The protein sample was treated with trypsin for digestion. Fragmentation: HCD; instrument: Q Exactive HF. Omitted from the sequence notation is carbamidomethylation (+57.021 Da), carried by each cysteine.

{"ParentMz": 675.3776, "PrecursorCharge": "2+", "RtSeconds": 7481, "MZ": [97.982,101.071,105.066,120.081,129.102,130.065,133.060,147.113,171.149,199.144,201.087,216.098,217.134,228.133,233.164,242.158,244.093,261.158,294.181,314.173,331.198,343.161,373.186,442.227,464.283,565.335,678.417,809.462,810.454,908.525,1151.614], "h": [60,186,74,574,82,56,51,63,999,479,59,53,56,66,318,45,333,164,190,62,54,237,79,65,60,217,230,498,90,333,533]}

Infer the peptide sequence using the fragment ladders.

Precursor m/z = 675.3776, charge = 2+, neutral mass = 1348.741 Da.

y ions: C-terminus first, starting mass water plus a proton (19.018):
y1 147.113: +128.095 = K
y2 294.181: +147.068 = F
y4 464.283: +170.102 = tentatively A + V, or G + L/I, order unknown
y5 565.335: +101.052 = T
y6 678.417: +113.082 = L/I
y7 809.462: +131.045 = M
y8 908.525: +99.063 = V
y10 1151.614: +243.089 = tentatively D + Q, or E + N, or G + W, order unknown
From the final y ion to the whole peptide (MH+): 198.13 = possibly V + V

b ions, from the N-terminus, starting at a proton (1.007):
b2 199.144: +198.137 = possibly V + V
b3 314.173: +115.029 = D
b4 442.227: +128.054 = Q

Together the steps give [gap 198.137]DQVMLT[gap 170.102]FK, with each open stretch written as its mass. L is written for L/I.

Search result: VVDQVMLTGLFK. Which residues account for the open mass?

The gap of 198.137 is VV, calculated 198.137.
The gap of 170.102 is GL, calculated 170.106.
Peptide mass: 1348.742 Da (calculated).

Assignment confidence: 99%
Ion assignments: Imm-Q = 101.071; Imm-F = 120.081; y1-H2O = 129.102; y1 = 147.113; a2 = 171.149; b2 = 199.144; int(DQ-CO) = 216.098; int(QV) = 228.133; int(LF-CO) = 233.164; int(DQ) = 244.093; int(LF) = 261.158; y2 = 294.181; b3 = 314.173; y6-NH3(2+) = 331.198; int(VDQ) = 343.161; b4 = 442.227; y4 = 464.283; y5 = 565.335; y6 = 678.417; y7 = 809.462; y8 = 908.525; y10 = 1151.614